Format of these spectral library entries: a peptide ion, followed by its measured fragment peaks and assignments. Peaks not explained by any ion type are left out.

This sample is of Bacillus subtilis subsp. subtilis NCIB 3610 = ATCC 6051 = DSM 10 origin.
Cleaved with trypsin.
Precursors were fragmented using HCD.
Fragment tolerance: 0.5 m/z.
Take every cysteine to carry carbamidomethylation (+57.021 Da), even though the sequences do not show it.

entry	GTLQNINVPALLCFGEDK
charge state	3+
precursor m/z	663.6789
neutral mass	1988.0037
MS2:
mz 245.08 abund 31 y2-NH3
mz 262.12 abund 24 y2
mz 272.13 abund 20 b3
mz 383.16 abund 24 b4-NH3
mz 448.16 abund 34 y4
mz 514.21 abund 25 b5
mz 575.12 abund 50 y10 2+
mz 595.23 abund 38 y5
mz 741.24 abund 40 b7
mz 742.34 abund 18 b7 M+1
mz 755.41 abund 92 y6
mz 868.34 abund 100 y7
mz 869.45 abund 27 y7 M+1
mz 981.45 abund 25 y8
mz 1008.42 abund 17 b10
mz 1052.47 abund 32 y9
mz 1053.63 abund 23 y9 M+1
mz 1149.52 abund 77 y10
mz 1150.49 abund 26 y10 M+1
Assignment confidence: 99%

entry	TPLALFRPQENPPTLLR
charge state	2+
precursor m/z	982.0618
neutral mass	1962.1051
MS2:
mz 294.10 abund 18 b3-H2O
mz 355.17 abund 17 a4
mz 478.19 abund 12 b5-H2O
mz 496.22 abund 12 b5
mz 696.34 abund 38 y6
mz 771.40 abund 10 a7
mz 810.40 abund 17 y7
mz 973.79 abund 100 precursor-NH3 2+
mz 1153.51 abund 15 b10
mz 1164.56 abund 38 y10
Assignment confidence: 99%

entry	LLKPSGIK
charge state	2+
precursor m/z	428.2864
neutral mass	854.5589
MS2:
mz 209.13 abund 60 b2-H2O
mz 227.18 abund 21 b2
mz 242.12 abund 29 y2-H2O
mz 260.10 abund 4 y2
mz 300.13 abund 5 y3-NH3
mz 315.23 abund 33 y6 2+
mz 317.20 abund 7 y3
mz 327.15 abund 19 a3
mz 355.12 abund 20 b3
mz 356.18 abund 5 b3 M+1
mz 371.68 abund 20 y7 2+
mz 404.17 abund 10 y4
mz 483.23 abund 20 y5-H2O
mz 501.16 abund 100 y5
mz 502.10 abund 18 y5 M+1
mz 611.25 abund 12 y6-H2O
mz 629.34 abund 82 y6
mz 630.39 abund 14 y6 M+1
mz 709.31 abund 6 b7
mz 742.37 abund 25 y7
mz 743.48 abund 7 y7 M+1
Assignment confidence: 99%

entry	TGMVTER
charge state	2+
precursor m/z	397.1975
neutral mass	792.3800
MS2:
mz 252.81 abund 2 y4 2+
mz 272.07 abund 4 b3-H2O
mz 287.17 abund 4 y2-NH3
mz 290.14 abund 15 b3
mz 304.16 abund 6 y2
mz 318.20 abund 4 y5 2+
mz 361.19 abund 5 a4
mz 371.04 abund 2 b4-H2O
mz 405.17 abund 69 y3
mz 406.31 abund 6 y3 M+1
mz 486.16 abund 4 y4-H2O
mz 487.19 abund 4 y4-NH3
mz 504.24 abund 100 y4
mz 505.18 abund 14 y4 M+1
mz 635.16 abund 52 y5
mz 636.11 abund 11 y5 M+1
mz 692.25 abund 58 y6
mz 693.36 abund 14 y6 M+1
Assignment confidence: 99%

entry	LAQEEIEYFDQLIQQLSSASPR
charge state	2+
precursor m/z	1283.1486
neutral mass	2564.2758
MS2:
mz 272.08 abund 70 y2
mz 313.24 abund 27 b3
mz 359.17 abund 96 y3
mz 430.16 abund 21 y4
mz 442.13 abund 20 b4
mz 517.13 abund 53 y5
mz 518.09 abund 16 y5 M+1
mz 543.11 abund 12 a5
mz 553.21 abund 10 b5-H2O
mz 554.10 abund 14 b5-NH3
mz 571.28 abund 47 b5
mz 572.24 abund 16 b5 M+1
mz 604.27 abund 100 y6
mz 605.31 abund 32 y6 M+1
mz 666.29 abund 8 b6-H2O
mz 667.22 abund 8 b6-NH3
mz 684.25 abund 31 b6
mz 717.27 abund 48 y7
mz 718.30 abund 18 y7 M+1
mz 795.40 abund 9 b7-H2O or y14 2+
mz 813.27 abund 30 b7
mz 814.45 abund 14 b7 M+1
mz 845.36 abund 43 y8
mz 846.32 abund 24 y8 M+1
mz 955.36 abund 7 y9-H2O
mz 973.48 abund 82 y9
mz 974.65 abund 64 y9 M+1
mz 976.37 abund 14 b8
mz 1086.49 abund 34 y10
mz 1199.66 abund 33 y11
Assignment confidence: 99%